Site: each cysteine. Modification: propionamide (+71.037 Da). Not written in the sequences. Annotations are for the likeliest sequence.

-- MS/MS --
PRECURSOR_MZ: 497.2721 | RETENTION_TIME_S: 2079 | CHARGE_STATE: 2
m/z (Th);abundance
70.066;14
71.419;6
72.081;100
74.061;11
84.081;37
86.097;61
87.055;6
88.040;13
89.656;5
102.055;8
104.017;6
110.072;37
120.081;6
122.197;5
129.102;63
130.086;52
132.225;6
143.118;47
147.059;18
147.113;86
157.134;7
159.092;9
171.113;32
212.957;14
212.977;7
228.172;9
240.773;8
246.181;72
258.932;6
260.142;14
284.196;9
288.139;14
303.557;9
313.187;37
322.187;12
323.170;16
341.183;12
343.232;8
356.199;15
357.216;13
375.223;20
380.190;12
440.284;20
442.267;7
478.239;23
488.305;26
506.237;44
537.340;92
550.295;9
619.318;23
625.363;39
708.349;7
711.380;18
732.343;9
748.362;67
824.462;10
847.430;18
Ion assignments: 147.113 [y1]; 246.181 [y2]; 375.223 [y3]; 488.305 [y4]; 625.363 [y5]; 313.187 [y5^2]; 506.237 [b5]; 619.318 [b6]; 748.362 [b7]; 847.430 [b8]; 129.102 [y1-H2O]; 130.086 [y1-NH3]; 228.172 [y2-H2O]; 357.216 [y3-H2O]; 478.239 [a5]; 380.190 [internal HLE]; 72.081 [imm. V]; 74.061 [imm. T]; 84.081 [imm. K-NH3]; 86.097 [imm. L/I]; 102.055 [imm. E]; 110.072 [imm. H]
Putative peptide: [-17.0265]-QGTVHLEVK
Confidence: 99%
Theoretical neutral mass: 992.5291 Da
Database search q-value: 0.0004
From protein: Mitochondrial import inner membrane translocase subunit Tim21 (TIMM21, Q3SZV6)
Residues: 205-213
Taxon: Bos taurus
Order not shown by the fragments: Q1-V4

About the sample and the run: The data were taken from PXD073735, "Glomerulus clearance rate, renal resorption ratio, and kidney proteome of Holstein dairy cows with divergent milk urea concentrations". Sampled organism(s): Bos taurus. Sample details: strain: German Holstein; material: kidney cortex and medulla; medium: total mixed ration, 15% crude protein. The proteins were cleaved with trypsin. For these measurements the instrument was Q Exactive HF.